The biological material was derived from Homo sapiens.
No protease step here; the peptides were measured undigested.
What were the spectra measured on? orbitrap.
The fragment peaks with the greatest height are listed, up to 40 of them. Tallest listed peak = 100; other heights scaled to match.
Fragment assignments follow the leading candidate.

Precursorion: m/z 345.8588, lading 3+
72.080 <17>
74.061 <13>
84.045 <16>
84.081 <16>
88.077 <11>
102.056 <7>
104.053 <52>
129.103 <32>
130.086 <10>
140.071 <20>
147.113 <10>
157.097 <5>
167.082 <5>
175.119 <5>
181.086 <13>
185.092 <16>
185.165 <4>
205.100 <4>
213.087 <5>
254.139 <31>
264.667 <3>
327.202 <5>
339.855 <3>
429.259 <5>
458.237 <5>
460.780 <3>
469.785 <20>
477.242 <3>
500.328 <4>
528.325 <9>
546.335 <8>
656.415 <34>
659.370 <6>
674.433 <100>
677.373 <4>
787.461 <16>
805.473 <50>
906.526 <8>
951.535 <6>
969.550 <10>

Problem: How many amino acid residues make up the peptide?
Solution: It has 9 residues.

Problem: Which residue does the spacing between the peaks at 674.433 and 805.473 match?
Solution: A gap of 131.040 fits methionine (M), residue mass 131.040.

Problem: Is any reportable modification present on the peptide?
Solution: No reportable modification.

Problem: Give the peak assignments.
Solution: 147.11 is y1, 74.06 is y1^2, 674.43 is y6, 805.47 is y7, 906.53 is y8, 129.10 is y1-18, 130.09 is y1-17, 656.42 is y6-18, 787.46 is y7-18, 213.09 is b2-18, 102.06 is a1, 339.86 is prec-18^3, 429.26 is internal-GSRK, 72.08 is imm V, 84.05 is imm E-18, 84.08 is imm K-17, 104.05 is imm M

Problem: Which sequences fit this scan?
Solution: ETMGSRKVK 0.95

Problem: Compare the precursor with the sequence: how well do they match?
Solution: +0.3 ppm, based on a calculated m/z of 345.8587.

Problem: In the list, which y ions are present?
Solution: y1, y6, y7 and y8.

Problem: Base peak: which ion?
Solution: m/z 674.433, ion y6, the last 6 residues (GSRKVK), charge 1+.

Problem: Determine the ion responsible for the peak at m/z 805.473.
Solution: The peak at m/z 805.473 is y7: the last 7 residues (MGSRKVK), charge 1+.